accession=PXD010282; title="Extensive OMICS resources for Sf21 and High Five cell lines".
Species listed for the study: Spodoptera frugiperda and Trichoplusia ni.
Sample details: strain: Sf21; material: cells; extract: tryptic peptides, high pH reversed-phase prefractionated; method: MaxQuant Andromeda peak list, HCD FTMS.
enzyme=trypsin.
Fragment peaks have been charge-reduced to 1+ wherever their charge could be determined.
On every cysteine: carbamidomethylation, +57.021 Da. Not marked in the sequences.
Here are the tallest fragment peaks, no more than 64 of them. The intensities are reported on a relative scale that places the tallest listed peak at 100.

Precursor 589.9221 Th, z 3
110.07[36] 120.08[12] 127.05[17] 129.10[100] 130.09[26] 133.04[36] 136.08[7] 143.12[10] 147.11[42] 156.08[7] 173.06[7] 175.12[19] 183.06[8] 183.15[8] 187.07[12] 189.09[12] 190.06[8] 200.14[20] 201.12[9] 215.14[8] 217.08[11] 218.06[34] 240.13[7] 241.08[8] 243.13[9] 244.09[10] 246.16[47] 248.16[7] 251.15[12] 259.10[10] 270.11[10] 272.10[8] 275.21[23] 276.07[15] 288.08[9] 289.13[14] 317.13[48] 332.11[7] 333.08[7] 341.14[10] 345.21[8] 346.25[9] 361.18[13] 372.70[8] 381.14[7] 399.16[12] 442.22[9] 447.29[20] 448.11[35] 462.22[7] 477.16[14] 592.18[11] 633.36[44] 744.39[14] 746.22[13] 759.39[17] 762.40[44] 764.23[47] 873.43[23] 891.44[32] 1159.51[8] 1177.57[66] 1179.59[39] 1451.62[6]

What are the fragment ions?
y1-H2O = 129.10 | b3 = 317.13 | b7 = 764.23 | y6 = 633.36 | y7 = 762.40 | y1 = 147.11 | a1 = 133.04 | internal-CDGD = 448.11 | b2 = 218.06 | y8 = 891.44 | y1-NH3 = 130.09 | y2 = 275.21 | y8-H2O = 873.43 | internal-AK = 200.14 | y4 = 447.29 | internal-CD = 276.07 | y7-H2O = 744.39 | a3 = 289.13 | b4 = 477.16 | internal-EG = 187.07 | b5 = 592.18 | y3 = 346.25 | internal-LE = 243.13 | internal-DGD = 288.08 | y7-H2O(2+) = 372.70 | internal-LE-CO = 215.14 | a2 = 190.06 | internal-DG = 173.06

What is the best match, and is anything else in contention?
CGVCDGDLEEGETAKK, 99%

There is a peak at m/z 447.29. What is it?
Identity of m/z 447.29: y4 - the last 4 residues (TAKK), charge 1+.

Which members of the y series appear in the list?
y1, y2, y3, y4, y6, y7 and y8.